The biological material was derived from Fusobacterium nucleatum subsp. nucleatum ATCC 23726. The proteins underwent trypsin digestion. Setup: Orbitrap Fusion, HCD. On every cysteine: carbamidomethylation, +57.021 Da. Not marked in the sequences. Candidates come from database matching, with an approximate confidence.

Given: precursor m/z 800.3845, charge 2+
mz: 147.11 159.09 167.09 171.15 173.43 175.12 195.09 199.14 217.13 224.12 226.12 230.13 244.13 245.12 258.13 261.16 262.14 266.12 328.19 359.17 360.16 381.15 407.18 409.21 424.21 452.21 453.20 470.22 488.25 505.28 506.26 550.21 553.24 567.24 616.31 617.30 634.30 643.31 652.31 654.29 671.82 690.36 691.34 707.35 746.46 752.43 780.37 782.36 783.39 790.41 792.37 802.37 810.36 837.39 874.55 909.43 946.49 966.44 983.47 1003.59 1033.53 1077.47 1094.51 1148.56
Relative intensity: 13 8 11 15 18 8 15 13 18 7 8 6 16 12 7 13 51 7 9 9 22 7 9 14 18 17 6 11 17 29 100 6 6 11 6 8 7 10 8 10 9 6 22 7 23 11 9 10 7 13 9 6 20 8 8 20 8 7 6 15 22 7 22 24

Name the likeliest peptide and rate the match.
WAGHDSGVVGQPFS[+27.9949]K
Conf.: 90%

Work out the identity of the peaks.
y4+: 506.26
y2+: 262.14
y11+: 1148.56
b11+: 1094.51
y10+: 1033.53
y6+: 691.34
internal PFS[+27.9949]: 360.16
b9+: 909.43
b8+: 810.36
a4+: 424.21
b4+: 452.21
y4-H2O+: 488.25
y2-H2O+: 244.13
internal GH: 195.09
internal VV-CO: 171.15
y3+: 409.21
y1+: 147.11
internal VV: 199.14
y7+: 790.41
internal GH-CO: 167.09
b5+: 567.24
a8+: 782.36
y12++: 643.31
y13++: 671.82
internal QP: 226.12
imm(W): 159.09
y9+: 946.49
y5-NH3+: 617.30
b11-NH3+: 1077.47
b10+: 966.44
b2+: 258.13
y12-H2O++: 634.30
y14++: 707.35
internal AGH: 266.12
internal AGHD: 381.15
a2+: 230.13
y5-H2O+: 616.31

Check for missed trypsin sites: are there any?
None present.